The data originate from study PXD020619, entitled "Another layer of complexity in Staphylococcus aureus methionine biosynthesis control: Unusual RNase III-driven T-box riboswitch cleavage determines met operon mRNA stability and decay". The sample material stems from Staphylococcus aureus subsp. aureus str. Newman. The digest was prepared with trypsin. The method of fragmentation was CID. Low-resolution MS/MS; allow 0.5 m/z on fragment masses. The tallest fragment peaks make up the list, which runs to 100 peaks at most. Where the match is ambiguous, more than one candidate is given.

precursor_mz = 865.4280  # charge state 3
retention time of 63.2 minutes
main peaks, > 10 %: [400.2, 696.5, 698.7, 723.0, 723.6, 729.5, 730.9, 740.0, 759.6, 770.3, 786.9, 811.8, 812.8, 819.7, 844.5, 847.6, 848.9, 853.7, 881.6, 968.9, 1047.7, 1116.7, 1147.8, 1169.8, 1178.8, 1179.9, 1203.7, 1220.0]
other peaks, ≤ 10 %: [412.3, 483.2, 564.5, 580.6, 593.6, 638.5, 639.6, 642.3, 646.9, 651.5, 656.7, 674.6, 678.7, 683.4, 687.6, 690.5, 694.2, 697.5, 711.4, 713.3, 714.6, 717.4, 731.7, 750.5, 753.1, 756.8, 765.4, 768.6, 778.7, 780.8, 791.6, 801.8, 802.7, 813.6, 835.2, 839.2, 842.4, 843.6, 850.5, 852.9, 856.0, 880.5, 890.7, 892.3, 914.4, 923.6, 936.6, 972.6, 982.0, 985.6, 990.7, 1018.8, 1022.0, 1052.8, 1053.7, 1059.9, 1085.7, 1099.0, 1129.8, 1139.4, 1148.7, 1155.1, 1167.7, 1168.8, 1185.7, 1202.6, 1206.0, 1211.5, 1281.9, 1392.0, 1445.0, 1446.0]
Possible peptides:
#1 R[Label:13C(6)15N(4)]PSSVSGSIPSINVSGSQDNNTTNR[Label:13C(6)15N(4)] 99%
Modifications: a heavy SILAC label on R1 and a heavy SILAC label on R25
Chemical formula: C90[13C]12H172N28[15N]8O42
Monoisotopic mass: 2593.2595 Da
Species: Staphylococcus aureus
Order not fixed by the main ion series: R1-I9, P10-I12, G16-S17, N21-R25
Annotation:
y6: 729.5
y7: 844.5
y8: 972.6
y10: 1116.7
y11: 1203.7
b9: 881.6
b12: 1178.8
b13++: 646.9
b14++: 696.5
b15++: 740.0
b20++: 990.7
b8-H2O: 750.5
b14-H2O++: 687.6
b16-H2O++: 759.6
b21++ or b11-H2O: 1047.7
b12 M+1: 1179.9